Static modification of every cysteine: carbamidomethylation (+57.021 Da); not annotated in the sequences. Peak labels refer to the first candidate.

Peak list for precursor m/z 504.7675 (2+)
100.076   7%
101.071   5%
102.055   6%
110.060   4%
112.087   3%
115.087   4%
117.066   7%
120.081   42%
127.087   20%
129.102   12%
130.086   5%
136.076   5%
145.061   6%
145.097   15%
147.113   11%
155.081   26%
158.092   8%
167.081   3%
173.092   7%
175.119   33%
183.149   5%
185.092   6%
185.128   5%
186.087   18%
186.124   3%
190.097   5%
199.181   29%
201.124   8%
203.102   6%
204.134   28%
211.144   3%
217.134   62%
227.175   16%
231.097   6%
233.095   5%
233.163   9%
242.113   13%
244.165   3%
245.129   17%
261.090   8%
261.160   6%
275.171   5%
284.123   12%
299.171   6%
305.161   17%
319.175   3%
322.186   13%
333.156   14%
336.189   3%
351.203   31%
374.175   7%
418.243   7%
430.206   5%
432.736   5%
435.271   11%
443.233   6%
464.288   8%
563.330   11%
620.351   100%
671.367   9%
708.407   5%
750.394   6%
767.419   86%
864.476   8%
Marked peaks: 101.071 is imm Q, 112.087 is imm R-NH3, 117.066 is a2, 120.081 is imm F, 127.087 is int GP-CO, 145.061 is b2, 155.081 is int GP, 158.092 is y1-NH3, 175.119 is y1, 186.087 is int GQ, 217.134 is int PF-CO, 233.163 is int LF-CO, 242.113 is b3, 245.129 is int PF, 261.160 is int LF, 299.171 is int GQL, 305.161 is y2-NH3, 322.186 is y2, 333.156 is int FGQ, 418.243 is y3-NH3, 430.206 is int PFGQ, 432.736 is y7++, 435.271 is y3, 563.330 is y4, 620.351 is y5, 750.394 is y6-NH3, 767.419 is y6, 864.476 is y7
Assignment: SGPFGQLFR
Estimated confidence: uncertain
Could also be: SGPFGQIFR [uncertain]

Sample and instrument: The sample is from Homo sapiens. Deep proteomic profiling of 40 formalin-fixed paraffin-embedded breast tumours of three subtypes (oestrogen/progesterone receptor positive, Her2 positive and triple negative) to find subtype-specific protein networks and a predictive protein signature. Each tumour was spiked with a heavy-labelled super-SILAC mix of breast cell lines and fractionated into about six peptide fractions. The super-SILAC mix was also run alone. Conditions of this sample: material: breast tumour tissue (FFPE) spiked with super-SILAC mix. Protein cleavage by trypsin. Fragmentation technique: HCD.